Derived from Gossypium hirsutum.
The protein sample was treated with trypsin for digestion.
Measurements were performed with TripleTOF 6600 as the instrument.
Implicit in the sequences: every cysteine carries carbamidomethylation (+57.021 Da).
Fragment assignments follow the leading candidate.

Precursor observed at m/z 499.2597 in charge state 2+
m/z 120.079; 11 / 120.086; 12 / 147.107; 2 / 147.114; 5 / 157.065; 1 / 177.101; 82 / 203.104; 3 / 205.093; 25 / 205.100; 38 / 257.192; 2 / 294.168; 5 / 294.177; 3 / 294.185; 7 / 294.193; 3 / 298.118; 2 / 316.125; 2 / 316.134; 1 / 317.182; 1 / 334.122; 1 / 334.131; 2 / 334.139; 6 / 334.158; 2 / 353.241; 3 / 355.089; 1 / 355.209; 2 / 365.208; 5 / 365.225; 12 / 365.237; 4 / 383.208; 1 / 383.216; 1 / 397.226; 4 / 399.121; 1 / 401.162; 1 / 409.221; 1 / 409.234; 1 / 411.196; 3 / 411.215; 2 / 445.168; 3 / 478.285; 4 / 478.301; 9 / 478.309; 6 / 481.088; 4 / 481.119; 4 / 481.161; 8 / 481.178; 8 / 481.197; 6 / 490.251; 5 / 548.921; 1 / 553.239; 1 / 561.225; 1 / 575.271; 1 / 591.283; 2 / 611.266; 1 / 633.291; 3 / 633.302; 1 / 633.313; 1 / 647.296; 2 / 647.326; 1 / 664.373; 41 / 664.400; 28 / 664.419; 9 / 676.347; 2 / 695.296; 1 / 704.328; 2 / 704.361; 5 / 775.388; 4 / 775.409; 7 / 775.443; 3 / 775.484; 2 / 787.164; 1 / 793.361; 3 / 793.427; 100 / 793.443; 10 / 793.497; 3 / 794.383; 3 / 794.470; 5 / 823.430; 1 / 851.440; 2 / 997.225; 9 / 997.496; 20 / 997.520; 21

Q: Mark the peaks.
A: y1 +K 147.114, y2 +F 294.185, y3 +A 365.225, y4 +I 478.301, y5 +W 664.373, y6 +E 793.427, b2 +GF 205.100, b3 +E 334.139, b5 +WI 633.302, b6 +A 704.328, y6-H2O 775.409, b3-H2O 316.125, a2 177.101, a6 676.347, parent-H2O^2 490.251, parent 997.520, F immonium 120.079

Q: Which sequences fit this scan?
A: GFEWIAFK
Assignment confidence: almost certain, 99%
Other candidates: none